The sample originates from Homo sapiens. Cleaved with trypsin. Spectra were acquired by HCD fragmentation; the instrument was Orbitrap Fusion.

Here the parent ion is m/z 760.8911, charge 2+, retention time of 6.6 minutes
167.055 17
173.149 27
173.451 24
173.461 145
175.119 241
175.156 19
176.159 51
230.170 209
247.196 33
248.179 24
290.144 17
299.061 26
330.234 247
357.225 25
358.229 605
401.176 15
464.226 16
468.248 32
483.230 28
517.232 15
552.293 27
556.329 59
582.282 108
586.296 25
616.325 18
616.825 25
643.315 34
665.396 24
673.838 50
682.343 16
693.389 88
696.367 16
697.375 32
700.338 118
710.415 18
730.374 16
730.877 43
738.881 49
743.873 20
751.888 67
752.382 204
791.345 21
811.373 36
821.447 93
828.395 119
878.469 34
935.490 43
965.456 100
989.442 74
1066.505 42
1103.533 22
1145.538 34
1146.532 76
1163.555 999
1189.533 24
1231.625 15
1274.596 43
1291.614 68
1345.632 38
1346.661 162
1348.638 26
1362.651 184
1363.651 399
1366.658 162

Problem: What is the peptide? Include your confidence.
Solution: (tmt)-QPTHQGGPAQDR
Match probability: 0.99

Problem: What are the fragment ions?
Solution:
* 175.119 = y1
* 230.170 = whole tag
* 290.144 = y2
* 330.234 = a1
* 358.229 = b1
* 401.176 = y3-17
* 464.226 = int. PTHQ
* 468.248 = b7^2+
* 483.230 = y9^2+
* 552.293 = b9^2+
* 556.329 = b3
* 582.282 = y11^2+
* 586.296 = y5
* 616.325 = b10^2+
* 616.825 = b10^2+ isotope
* 643.315 = y6
* 665.396 = a4
* 673.838 = b11^2+
* 693.389 = b4
* 700.338 = y7
* 751.888 = precursor-18^2+
* 752.382 = precursor-17^2+
* 811.373 = y8-17
* 821.447 = b5
* 828.395 = y8
* 878.469 = b6
* 935.490 = b7
* 965.456 = y9
* 1066.505 = y10
* 1145.538 = y11-18
* 1146.532 = y11-17
* 1163.555 = y11
* 1346.661 = b11

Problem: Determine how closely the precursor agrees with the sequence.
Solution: Error in ppm: -1.2 (calculated m/z 760.8920).

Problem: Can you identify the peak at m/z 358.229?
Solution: The peak at m/z 358.229 comes from b1, that is, the first residue (Q), charge 1+.

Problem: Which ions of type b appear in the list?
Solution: b1, b3, b4, b5, b6, b7, b9, b10 and b11.

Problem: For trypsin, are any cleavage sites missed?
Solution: There are none.